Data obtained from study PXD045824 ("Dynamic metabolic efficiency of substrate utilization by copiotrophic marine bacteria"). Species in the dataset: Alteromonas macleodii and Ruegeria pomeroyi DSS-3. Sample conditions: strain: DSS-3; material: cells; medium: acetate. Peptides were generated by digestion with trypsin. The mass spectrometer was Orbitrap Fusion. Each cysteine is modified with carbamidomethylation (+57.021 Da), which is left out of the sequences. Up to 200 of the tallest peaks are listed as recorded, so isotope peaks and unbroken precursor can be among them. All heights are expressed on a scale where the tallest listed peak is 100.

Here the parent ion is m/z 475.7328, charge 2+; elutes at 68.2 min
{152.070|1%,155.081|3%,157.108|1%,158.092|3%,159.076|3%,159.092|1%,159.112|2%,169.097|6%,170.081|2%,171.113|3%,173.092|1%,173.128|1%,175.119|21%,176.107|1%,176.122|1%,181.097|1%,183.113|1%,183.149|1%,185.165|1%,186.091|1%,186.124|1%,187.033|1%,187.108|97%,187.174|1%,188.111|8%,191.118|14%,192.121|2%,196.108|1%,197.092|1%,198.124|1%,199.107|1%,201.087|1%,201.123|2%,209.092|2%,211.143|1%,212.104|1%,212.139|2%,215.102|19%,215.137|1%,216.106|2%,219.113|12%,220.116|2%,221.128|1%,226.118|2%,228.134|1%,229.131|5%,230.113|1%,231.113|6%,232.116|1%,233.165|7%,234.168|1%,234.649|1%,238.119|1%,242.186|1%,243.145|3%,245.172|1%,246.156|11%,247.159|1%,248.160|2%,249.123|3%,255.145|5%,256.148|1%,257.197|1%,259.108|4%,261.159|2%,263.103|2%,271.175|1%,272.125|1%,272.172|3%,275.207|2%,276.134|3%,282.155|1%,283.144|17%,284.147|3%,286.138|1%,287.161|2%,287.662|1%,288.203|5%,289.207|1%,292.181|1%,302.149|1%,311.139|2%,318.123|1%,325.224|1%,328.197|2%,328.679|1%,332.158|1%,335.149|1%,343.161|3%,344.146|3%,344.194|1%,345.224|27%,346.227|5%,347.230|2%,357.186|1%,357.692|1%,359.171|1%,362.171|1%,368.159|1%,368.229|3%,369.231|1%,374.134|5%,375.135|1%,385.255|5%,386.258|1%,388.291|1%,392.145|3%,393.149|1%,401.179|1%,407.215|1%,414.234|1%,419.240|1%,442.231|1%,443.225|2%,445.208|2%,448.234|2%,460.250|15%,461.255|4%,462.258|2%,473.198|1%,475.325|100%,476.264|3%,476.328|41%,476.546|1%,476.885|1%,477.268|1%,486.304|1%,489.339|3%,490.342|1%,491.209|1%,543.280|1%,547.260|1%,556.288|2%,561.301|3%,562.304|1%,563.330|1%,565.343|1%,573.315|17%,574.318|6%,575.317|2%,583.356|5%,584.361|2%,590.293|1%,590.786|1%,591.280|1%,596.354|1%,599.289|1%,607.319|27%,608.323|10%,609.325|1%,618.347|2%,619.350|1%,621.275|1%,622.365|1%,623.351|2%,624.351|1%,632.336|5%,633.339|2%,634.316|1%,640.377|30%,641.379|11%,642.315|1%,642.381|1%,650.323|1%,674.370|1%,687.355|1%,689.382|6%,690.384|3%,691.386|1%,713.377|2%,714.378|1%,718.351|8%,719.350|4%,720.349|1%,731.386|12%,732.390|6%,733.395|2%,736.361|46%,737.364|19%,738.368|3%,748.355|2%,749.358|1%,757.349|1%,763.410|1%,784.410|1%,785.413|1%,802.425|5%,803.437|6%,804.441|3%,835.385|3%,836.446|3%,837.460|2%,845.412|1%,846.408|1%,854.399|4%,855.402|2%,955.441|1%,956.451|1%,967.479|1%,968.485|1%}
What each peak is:
a2	187.108
y6	736.361
y3	345.224
y5	607.319
y1	175.119
b2	215.102
y6 isotope	737.364
y4	460.250
y2	246.156
y5 isotope	608.323
a2 isotope	188.111
y6-H2O	718.351
internal EFD-H2O	374.134
y2-NH3	229.131
y3 isotope	346.227
y6-H2O isotope	719.350
y4 isotope	461.255
y1-NH3	158.092
internal EFD	392.145
internal VA	171.113
b3	344.146
y6 2nd isotope	738.368
internal FD	263.103
y3-NH3	328.197
y4-NH3	443.225
b2 isotope	216.106
y3 2nd isotope	347.230
y4 2nd isotope	462.258
y5-NH3	590.293
y1 isotope	176.122
y5 2nd isotope	609.325
internal FDV	362.171
internal DVA	286.138
y1-H2O	157.108
b2-H2O	197.092
internal EFD isotope	393.149
internal EFD-H2O isotope	375.135
b4-H2O	473.198
b4	491.209
y2 isotope	247.159
y6-H2O 2nd isotope	720.349
Top candidate: DVEFDVAR, probability 99%
Modifications: none
Theoretical neutral mass: 949.4505 Da
Error: +0.6 ppm
Share of listed intensity explained: 42%
Bonds covered: 6 of 7
Species: Ruegeria pomeroyi
Measured neutral mass: 949.451 Da
Order not shown by the fragments: D1-V2